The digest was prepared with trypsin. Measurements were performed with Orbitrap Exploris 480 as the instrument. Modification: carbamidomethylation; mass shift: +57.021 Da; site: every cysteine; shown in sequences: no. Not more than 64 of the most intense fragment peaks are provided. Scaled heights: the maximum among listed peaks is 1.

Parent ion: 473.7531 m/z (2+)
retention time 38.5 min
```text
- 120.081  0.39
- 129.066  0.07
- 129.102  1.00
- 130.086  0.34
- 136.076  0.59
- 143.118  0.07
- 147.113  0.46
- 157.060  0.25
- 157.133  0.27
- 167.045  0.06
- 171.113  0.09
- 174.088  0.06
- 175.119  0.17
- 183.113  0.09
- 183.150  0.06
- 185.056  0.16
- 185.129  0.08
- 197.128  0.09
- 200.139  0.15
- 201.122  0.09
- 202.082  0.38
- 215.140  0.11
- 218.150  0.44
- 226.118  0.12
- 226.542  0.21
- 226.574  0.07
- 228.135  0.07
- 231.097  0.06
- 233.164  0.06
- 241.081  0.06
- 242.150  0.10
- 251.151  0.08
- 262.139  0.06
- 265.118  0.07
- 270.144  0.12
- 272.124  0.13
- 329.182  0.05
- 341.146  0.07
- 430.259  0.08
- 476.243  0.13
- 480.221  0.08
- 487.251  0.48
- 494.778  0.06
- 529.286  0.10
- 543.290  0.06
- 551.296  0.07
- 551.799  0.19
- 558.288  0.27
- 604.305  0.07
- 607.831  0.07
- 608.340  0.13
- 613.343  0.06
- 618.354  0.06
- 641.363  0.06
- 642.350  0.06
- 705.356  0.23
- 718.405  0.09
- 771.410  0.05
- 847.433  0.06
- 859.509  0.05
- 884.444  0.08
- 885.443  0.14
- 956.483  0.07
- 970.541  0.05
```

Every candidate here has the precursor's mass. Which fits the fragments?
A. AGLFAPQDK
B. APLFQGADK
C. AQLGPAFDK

Choice A (AGLFAPQDK). Per candidate, the matched b and y ions number 7 for A, 2 for B and 2 for C.

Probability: 0.99
Assigned peaks: 120.08 [Imm-F], 129.07 [b2], 129.10 [y1-H2O], 130.09 [y1-NH3], 147.11 [y1], 242.15 [b3], 262.14 [y2], 341.15 [internal PQD], 487.25 [y4], 558.29 [y5], 705.36 [y6]